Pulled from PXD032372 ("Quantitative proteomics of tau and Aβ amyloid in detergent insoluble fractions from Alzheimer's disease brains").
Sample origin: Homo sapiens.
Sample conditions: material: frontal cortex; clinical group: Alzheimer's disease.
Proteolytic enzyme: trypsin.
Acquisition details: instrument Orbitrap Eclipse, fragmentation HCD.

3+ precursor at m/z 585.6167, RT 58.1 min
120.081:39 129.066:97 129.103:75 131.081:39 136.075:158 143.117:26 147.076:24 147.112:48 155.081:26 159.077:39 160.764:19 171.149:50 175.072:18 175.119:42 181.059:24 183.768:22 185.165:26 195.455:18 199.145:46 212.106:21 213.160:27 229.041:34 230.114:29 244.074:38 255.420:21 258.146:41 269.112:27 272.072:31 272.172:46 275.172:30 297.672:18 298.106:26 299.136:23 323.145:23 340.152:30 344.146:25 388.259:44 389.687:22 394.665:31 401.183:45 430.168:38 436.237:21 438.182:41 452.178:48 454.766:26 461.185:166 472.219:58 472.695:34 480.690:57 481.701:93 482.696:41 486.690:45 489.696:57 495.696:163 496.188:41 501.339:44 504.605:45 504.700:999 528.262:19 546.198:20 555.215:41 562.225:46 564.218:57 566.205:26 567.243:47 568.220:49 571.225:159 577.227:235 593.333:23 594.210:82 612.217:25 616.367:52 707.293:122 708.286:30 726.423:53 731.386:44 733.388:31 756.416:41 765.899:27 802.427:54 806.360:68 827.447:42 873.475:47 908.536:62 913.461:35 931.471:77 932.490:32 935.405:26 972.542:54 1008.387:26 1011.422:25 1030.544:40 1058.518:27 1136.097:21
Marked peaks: 147.112 [y1]; 275.172 [y2]; 388.259 [y3]; 501.339 [y4]; 616.367 [y5]; 731.386 [y6]; 802.427 [y7]; 931.471 [y8]; 1030.544 [y9]; 733.388 [y13^2]; 612.217 [b5]; 129.103 [y1-H2O]; 258.146 [y2-NH3]; 913.461 [y8-H2O]; 272.072 [b2-H2O]; 594.210 [b5-H2O]; 707.293 [b6-H2O]; 708.286 [b6-NH3]; 806.360 [b7-H2O]; 935.405 [b8-H2O]
Putative peptide: EC[Carbamidomethyl]GQHLVEADDLLQK (firm, 99%)
Molecular formula: C73H119N21O27S; Calculated monoisotopic mass: 1753.8305 Da; Explained intensity: 19%; Taxon: Homo sapiens; Neutral mass: 1753.828 Da; Residues the ladder does not order: E1-C2, G3-H5